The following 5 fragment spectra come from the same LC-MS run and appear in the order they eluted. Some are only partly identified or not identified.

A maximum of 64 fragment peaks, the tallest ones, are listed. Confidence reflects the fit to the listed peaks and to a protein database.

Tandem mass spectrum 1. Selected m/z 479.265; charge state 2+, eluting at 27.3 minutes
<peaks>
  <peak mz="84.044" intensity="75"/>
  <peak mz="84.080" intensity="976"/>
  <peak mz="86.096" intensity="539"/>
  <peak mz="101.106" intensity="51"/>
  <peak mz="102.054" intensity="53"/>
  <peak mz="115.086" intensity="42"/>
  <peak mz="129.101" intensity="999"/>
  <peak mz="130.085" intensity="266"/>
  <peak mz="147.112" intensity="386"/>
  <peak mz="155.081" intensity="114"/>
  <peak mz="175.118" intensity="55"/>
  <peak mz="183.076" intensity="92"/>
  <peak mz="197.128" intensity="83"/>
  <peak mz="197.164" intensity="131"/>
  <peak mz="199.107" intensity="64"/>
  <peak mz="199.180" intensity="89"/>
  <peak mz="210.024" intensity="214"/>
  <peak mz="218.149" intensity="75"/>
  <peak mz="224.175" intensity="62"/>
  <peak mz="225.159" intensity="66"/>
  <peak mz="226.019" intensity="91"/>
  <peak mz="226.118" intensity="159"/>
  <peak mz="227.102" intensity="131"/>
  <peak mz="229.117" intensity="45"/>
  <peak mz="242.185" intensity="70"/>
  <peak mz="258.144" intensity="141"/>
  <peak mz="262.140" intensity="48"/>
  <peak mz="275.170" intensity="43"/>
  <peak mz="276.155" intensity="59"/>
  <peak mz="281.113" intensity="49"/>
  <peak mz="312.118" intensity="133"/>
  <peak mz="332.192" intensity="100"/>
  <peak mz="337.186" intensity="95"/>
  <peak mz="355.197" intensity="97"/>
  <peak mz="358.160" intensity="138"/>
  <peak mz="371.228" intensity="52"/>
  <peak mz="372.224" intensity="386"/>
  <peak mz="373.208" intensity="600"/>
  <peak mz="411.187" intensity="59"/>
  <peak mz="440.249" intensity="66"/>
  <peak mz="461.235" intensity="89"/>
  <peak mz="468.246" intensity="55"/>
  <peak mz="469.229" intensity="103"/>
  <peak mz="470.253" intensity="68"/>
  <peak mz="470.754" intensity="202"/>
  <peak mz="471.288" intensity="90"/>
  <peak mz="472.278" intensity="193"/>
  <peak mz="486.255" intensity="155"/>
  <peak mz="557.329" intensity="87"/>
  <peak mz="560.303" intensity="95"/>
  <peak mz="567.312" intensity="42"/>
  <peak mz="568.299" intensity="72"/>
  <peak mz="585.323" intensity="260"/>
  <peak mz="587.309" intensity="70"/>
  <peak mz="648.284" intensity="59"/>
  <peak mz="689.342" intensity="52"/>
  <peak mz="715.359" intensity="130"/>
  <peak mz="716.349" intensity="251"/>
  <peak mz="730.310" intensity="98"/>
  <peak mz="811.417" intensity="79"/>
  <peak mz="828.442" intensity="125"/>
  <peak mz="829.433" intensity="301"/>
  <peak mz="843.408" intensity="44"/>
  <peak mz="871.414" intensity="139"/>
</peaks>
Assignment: KLEDVPQ[Deamidated]K, 98%
Modified residues: deamidation on Q7 | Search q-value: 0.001 | Species: Methanococcus maripaludis | Order taken from the database: none
Explained peaks: 84.044 (Imm-E-H2O), 84.080 (Imm-K-NH3), 86.096 (Imm-L/I), 101.106 (a1+), 102.054 (Imm-E), 129.101 (y1-H2O+), 130.085 (y1-NH3+), 147.112 (y1+), 197.128 (int(VP)), 199.107 (int(PQ[Deamidated]-CO)), 224.175 (b2-H2O+), 225.159 (b2-NH3+), 227.102 (int(PQ[Deamidated])), 242.185 (b2+), 258.144 (y2-H2O+), 276.155 (y2+), 355.197 (y3-H2O+), 358.160 (int(LED)), 371.228 (b3+), 373.208 (y3+), 468.246 (b4-H2O+), 469.229 (b4-NH3+), 470.253 (parent-H2O++), 470.754 (parent-NH3++), 472.278 (y4+), 486.255 (b4+), 557.329 (a5+), 567.312 (b5-H2O+), 568.299 (b5-NH3+), 585.323 (b5+), 587.309 (y5+), 716.349 (y6+), 811.417 (b7+), 829.433 (y7+)

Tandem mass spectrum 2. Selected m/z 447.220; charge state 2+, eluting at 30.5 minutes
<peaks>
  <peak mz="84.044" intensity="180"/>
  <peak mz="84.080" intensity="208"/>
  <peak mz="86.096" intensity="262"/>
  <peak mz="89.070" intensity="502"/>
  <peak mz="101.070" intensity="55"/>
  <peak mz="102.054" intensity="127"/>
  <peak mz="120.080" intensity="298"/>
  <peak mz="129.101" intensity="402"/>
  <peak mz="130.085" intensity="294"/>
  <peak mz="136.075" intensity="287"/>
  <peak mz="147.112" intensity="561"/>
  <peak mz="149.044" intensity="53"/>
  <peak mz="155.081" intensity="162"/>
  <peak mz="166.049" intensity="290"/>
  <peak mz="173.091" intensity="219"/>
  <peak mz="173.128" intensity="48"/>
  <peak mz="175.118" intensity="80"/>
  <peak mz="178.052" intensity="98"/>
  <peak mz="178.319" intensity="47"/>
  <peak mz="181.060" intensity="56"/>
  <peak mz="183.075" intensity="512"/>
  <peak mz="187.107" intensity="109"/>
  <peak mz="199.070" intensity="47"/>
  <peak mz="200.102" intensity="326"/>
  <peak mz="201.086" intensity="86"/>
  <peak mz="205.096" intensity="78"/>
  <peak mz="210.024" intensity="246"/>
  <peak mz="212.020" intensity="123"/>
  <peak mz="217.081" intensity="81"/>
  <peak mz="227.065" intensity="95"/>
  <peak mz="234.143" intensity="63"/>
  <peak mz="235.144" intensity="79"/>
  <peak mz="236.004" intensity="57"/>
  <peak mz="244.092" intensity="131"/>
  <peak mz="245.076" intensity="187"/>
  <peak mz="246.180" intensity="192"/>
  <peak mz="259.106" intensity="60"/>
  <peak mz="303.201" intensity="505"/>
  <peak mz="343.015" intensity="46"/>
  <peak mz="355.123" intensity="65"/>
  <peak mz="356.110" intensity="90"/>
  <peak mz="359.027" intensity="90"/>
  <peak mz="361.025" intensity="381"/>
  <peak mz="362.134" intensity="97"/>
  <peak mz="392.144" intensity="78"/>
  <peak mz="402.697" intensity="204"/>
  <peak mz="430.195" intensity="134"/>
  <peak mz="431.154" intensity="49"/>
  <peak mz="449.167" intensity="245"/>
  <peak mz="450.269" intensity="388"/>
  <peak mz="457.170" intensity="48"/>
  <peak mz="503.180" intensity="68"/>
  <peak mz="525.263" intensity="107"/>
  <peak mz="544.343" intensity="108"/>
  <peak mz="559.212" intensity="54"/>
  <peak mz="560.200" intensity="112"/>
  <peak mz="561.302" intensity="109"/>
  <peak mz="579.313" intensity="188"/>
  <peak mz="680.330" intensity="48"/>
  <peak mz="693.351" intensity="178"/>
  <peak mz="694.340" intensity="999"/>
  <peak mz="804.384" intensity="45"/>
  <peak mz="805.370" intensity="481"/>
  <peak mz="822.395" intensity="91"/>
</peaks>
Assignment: AQDQ[Deamidated]FGVK, 99%
Modified residues: deamidation on Q4 | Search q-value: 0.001 | Species: Methanococcus maripaludis | Order taken from the database: none
Explained peaks: 84.044 (Imm-Q-NH3), 84.080 (Imm-K-NH3), 101.070 (Imm-Q), 120.080 (Imm-F), 129.101 (y1-H2O+), 130.085 (y1-NH3+), 147.112 (y1+), 183.075 (b2-NH3+), 200.102 (b2+), 205.096 (int(FG)), 217.081 (int(DQ[Deamidated]-CO)), 244.092 (int(QD)), 245.076 (int(DQ[Deamidated])), 246.180 (y2+), 303.201 (y3+), 392.144 (int(DQ[Deamidated]F)), 402.697 (y7-H2O++), 449.167 (int(DQ[Deamidated]FG)), 450.269 (y4+), 579.313 (y5+), 694.340 (y6+), 804.384 (y7-H2O+), 805.370 (y7-NH3+), 822.395 (y7+)

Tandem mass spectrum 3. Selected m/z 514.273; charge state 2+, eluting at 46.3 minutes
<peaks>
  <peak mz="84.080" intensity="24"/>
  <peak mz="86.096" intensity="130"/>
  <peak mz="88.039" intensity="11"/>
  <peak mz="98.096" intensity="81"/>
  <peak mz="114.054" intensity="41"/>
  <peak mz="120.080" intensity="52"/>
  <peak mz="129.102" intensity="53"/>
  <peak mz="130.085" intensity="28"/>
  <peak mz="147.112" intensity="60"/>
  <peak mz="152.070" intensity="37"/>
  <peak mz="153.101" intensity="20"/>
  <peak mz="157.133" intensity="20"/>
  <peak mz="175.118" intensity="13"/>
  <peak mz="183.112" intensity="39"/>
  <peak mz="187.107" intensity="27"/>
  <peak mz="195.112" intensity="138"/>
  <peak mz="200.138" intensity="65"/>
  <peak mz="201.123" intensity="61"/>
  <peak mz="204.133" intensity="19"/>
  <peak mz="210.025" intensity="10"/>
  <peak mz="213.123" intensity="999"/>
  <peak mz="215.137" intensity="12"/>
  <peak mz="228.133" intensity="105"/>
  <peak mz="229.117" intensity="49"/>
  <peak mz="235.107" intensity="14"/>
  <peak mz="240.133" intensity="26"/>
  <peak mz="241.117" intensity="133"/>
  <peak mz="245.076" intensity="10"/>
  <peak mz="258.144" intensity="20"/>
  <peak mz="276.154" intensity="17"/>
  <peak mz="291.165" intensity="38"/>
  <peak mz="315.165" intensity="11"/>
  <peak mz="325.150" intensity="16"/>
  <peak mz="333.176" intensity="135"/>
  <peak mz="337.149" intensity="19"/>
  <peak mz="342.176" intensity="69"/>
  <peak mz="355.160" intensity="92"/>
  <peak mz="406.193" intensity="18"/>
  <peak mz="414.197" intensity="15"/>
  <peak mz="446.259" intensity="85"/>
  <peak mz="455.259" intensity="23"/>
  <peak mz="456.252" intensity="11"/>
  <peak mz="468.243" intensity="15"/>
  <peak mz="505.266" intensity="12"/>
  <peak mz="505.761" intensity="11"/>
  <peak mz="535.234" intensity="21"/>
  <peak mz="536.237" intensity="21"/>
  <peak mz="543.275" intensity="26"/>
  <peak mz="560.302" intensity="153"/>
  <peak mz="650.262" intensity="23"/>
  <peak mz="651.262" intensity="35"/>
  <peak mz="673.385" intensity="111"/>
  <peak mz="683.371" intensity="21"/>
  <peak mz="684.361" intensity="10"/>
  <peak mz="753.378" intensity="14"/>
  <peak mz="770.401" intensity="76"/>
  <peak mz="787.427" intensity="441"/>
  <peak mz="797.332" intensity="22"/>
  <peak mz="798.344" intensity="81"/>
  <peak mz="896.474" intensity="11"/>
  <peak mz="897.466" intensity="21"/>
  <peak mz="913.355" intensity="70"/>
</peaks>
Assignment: [Delta:H(2)C(2)]-DVNINIGEK, 80% or something else, 20%
Explained peaks: 84.080 (Imm-K-NH3), 86.096 (Imm-L/I), 88.039 (Imm-D), 114.054 (a1+), 129.102 (y1-H2O+), 130.085 (y1-NH3+), 147.112 (y1+), 200.138 (int(NI-CO)), 213.123 (a2+), 228.133 (int(NI)), 241.117 (b2+), 258.144 (y2-H2O+), 276.154 (y2+), 315.165 (y3-H2O+), 333.176 (y3+), 337.149 (b3-H2O+), 342.176 (int(NIN)), 355.160 (b3+), 414.197 (int(NIGE)), 446.259 (y4+), 455.259 (int(NINI)), 468.243 (b4+), 505.266 (parent-H2O++), 505.761 (parent-NH3++), 543.275 (y5-NH3+), 560.302 (y5+), 673.385 (y6+), 770.401 (y7-NH3+), 787.427 (y7+)

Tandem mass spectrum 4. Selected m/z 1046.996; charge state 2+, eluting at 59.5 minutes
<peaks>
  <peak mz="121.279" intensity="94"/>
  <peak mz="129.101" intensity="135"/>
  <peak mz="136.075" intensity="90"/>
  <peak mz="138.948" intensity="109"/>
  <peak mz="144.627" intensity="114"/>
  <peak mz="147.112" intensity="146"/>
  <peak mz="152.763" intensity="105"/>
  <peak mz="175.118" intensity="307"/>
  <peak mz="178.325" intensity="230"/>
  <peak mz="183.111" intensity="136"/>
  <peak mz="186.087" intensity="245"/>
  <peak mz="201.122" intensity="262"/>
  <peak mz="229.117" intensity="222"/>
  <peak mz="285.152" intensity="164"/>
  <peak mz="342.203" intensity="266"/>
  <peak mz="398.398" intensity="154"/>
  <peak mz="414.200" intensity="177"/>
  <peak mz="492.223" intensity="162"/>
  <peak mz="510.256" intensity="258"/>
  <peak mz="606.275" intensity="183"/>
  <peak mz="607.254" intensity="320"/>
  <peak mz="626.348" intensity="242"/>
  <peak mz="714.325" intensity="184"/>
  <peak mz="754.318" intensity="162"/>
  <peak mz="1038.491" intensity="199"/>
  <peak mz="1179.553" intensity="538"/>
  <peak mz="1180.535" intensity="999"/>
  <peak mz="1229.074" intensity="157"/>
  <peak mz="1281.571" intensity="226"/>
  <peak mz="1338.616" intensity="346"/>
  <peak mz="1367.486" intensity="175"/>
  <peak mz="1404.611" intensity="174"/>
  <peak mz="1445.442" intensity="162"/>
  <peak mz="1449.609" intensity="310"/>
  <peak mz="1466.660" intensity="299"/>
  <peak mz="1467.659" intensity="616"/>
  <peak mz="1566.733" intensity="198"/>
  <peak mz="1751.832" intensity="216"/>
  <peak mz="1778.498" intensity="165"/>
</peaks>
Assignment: LDIANVEGTPSEIFN[Deamidated]DTEK, 98%
Modified residues: deamidation on N15 | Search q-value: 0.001 | Order taken from the database: L1-D2, A4-N5, P10-I13, D16-E18
Explained peaks: 129.101 (y1-H2O+), 147.112 (y1+), 186.087 (int(AN)), 201.122 (a2+), 229.117 (b2+), 285.152 (int(ANV)), 342.203 (b3+), 414.200 (int(DIAN)), 492.223 (y4+), 510.256 (b5-NH3+), 607.254 (y5+), 626.348 (b6+), 754.318 (y6+), 1038.491 (parent-NH3++), 1180.535 (y10+), 1281.571 (y11+), 1338.616 (y12+), 1467.659 (y13+), 1566.733 (y14+), 1751.832 (y16+)

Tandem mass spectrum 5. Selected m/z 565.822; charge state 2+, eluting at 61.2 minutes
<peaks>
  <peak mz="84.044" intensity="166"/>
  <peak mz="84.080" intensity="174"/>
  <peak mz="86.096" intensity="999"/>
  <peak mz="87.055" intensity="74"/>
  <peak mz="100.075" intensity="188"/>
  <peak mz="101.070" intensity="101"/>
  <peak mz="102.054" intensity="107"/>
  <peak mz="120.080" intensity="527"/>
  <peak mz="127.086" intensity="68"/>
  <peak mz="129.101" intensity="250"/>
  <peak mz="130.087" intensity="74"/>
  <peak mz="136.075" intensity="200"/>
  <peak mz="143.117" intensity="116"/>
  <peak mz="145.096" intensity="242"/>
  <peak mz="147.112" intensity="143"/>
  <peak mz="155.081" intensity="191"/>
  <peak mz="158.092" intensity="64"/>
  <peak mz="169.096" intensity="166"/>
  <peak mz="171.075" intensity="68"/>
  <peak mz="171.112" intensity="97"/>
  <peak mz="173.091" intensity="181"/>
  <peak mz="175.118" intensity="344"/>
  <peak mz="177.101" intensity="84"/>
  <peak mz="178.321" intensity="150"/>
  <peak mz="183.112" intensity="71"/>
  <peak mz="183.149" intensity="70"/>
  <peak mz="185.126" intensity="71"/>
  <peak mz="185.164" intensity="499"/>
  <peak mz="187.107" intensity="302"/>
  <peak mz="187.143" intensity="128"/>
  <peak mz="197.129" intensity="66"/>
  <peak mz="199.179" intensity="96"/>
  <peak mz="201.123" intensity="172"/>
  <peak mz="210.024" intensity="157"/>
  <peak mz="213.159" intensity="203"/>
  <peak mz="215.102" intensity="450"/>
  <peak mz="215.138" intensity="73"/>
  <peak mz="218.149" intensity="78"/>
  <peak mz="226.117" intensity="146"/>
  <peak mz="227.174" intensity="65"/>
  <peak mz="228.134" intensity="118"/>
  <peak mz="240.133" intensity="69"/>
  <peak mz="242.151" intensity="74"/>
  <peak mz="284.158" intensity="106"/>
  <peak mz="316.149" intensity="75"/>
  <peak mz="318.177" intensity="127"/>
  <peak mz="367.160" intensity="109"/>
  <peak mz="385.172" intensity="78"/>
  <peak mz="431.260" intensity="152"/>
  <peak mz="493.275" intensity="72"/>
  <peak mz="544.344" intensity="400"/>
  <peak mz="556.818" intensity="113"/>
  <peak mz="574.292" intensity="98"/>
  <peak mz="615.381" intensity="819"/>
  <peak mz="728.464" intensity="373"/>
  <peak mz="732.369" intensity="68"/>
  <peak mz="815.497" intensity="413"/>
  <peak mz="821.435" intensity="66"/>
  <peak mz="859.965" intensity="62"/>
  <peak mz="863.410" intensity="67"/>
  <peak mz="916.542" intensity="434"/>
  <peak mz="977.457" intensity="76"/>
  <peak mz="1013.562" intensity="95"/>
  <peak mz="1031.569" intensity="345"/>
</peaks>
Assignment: VDTSLALLE[Methyl]R, 90%
Modified residues: methylation on E9 | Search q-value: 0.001 | Order taken from the database: none
Explained peaks: 86.096 (Imm-L/I), 158.092 (y1-NH3+), 175.118 (y1+), 183.112 (int(SL-H2O)), 185.126 (int(LA)), 187.107 (a2+), 199.179 (int(LL-CO)), 201.123 (int(SL)), 215.102 (b2+), 227.174 (int(LL)), 316.149 (b3+), 318.177 (y2+), 385.172 (b4-H2O+), 431.260 (y3+), 544.344 (y4+), 556.818 (parent-H2O++), 615.381 (y5+), 728.464 (y6+), 815.497 (y7+), 916.542 (y8+), 1013.562 (y9-H2O+), 1031.569 (y9+)

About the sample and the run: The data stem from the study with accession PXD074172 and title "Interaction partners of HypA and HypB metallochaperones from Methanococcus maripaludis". Sample species: Methanococcus maripaludis. Experimental condition: material: Strep-Tactin affinity-purified protein complexes. Digestion protease: trypsin. Instrument: Orbitrap Fusion Lumos.